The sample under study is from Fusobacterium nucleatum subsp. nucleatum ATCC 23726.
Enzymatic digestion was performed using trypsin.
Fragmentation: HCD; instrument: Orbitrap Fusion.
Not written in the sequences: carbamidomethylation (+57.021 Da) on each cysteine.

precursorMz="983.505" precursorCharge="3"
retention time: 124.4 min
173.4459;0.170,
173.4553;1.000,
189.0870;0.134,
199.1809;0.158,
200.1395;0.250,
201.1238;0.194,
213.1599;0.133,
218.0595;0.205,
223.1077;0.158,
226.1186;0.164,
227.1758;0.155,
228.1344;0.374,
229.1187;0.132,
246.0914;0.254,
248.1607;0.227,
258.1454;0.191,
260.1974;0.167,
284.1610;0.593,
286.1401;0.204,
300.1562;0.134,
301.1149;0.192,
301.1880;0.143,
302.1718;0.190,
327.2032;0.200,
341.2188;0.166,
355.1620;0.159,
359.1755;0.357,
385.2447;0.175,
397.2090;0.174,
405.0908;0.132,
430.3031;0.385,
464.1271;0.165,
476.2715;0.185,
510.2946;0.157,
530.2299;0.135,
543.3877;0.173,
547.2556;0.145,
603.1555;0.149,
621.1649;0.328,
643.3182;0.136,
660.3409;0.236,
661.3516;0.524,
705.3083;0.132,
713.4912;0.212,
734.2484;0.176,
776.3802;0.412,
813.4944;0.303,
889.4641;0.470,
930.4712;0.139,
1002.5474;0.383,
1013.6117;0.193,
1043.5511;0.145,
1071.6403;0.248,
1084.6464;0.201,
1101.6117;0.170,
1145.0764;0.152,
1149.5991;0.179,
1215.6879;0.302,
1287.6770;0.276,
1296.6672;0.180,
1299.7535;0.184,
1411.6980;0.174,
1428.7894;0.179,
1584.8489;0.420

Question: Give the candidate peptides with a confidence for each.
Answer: STIMNIIGCMDKPSIGEVILDGQDITK
Posterior probability: 90%

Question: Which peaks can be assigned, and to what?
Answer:
284.16: b3-H2O
661.35: y6
889.46: y8
1584.85: y15
776.38: y7
1002.55: y9
359.18: IMN internal
1287.68: y12
660.34: b6
248.16: y2
301.11: DGQ internal
258.15: SIG internal
302.17: b3
476.27: y4
1101.61: y10
341.22: NII internal
464.13: GCMD internal
1145.08: y21++
547.26: b5
643.32: b6-NH3
530.23: b5-NH3
189.09: b2
300.16: IGE internal
Another precursor seems to contribute: DGISYEDLTQEGIIGLIK [z=2] - y2 260.20, b3 286.14, y4 430.30, y5 543.39, y7 713.49, y10 1071.64, y12 1299.75, y13 1428.79